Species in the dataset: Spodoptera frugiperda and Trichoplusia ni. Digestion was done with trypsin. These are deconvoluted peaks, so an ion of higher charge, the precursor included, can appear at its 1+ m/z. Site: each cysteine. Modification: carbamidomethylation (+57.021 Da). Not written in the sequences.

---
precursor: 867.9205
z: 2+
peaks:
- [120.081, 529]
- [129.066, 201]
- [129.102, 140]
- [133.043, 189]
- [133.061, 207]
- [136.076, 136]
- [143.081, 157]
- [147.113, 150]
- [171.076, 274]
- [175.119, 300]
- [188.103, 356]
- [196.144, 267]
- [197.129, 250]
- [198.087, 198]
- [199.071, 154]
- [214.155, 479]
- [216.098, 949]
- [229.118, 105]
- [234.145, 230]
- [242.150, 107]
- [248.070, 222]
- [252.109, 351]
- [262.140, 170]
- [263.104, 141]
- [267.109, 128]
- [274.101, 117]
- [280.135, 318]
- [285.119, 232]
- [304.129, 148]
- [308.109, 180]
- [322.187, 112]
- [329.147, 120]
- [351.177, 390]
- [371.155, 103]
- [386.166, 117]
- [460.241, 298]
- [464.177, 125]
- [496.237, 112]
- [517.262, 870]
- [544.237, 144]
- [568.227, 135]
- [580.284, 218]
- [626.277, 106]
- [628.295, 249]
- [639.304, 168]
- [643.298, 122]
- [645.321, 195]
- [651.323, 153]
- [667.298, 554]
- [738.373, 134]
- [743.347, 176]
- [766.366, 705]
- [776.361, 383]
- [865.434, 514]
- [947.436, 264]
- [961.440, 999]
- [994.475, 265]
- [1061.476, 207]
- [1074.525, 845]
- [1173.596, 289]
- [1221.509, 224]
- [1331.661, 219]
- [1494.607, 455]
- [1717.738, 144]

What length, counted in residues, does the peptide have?
Residues: 17.

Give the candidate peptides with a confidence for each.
{"NTSTGTVLGQMQGPTDK": "99%"}

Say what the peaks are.
129.102	y1-H2O
147.113	y1
188.103	a2
198.087	b2-H2O
199.071	b2-NH3
216.098	b2
262.140	y2
285.119	b3-H2O
371.155	GPTD internal
386.166	b4-H2O
460.241	y4
517.262	y5
544.237	b6-H2O
628.295	y6-NH3
645.321	y6
776.361	y7
961.440	y9
1074.525	y10
1173.596	y11
1331.661	y13

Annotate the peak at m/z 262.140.
m/z 262.140 represents y2, namely the last 2 residues (DK), charge 1+.